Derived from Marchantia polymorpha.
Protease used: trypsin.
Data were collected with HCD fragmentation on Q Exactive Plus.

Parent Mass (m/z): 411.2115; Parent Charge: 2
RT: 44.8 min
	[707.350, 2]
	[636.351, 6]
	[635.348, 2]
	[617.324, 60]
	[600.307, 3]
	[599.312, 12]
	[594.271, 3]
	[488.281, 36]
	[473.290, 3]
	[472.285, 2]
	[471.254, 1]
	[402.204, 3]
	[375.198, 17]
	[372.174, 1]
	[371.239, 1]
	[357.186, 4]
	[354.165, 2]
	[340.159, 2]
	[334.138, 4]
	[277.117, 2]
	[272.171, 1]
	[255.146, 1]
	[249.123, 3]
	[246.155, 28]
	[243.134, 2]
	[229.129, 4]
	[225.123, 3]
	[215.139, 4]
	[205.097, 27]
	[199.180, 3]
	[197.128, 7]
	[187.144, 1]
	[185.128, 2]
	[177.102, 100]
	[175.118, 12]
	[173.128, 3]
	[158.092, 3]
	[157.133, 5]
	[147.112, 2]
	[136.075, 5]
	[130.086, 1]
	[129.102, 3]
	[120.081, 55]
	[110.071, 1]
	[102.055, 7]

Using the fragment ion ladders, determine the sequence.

Neutral precursor mass: 820.408 Da, from m/z 411.2115 at charge 2+.

y series read C-terminus first; origin at water plus a proton (19.018):
y1 175.118: +156.100 = R
y2 246.155: +71.037 = A
y3 375.198: +129.043 = E
y4 488.281: +113.083 = L/I
y5 617.324: +129.043 = E
The whole peptide (MH+) lies 204.09 above the last y ion, matching a gap, perhaps F + G

The b series goes from the N-terminus, and its starting value is a proton (1.007):
b2 205.097: +204.090 = a gap, perhaps F + G
b3 334.138: +129.041 = E

The steps fix [gap 204.090]ELEAR, where a mass stands for residues that they leave open. L is written for L/I.

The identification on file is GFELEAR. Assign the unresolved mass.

- GF: calculated 204.090, observed 204.090
The peptide's calculated mass is 820.408 Da.

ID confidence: 0.99
Peak identities: 102.055 imm E, 120.081 imm F, 158.092 y1-NH3, 175.118 y1, 177.102 a2, 205.097 b2, 215.139 int. EL-CO, 225.123 int. EL-H2O, 229.129 y2-NH3, 243.134 int. EL, 246.155 y2, 249.123 int. FE-CO, 277.117 int. FE, 334.138 b3, 354.165 int. ELE-H2O, 357.186 y3-H2O, 372.174 int. ELE, 375.198 y3, 402.204 parent-H2O^2, 471.254 y4-NH3, 488.281 y4, 599.312 y5-H2O, 617.324 y5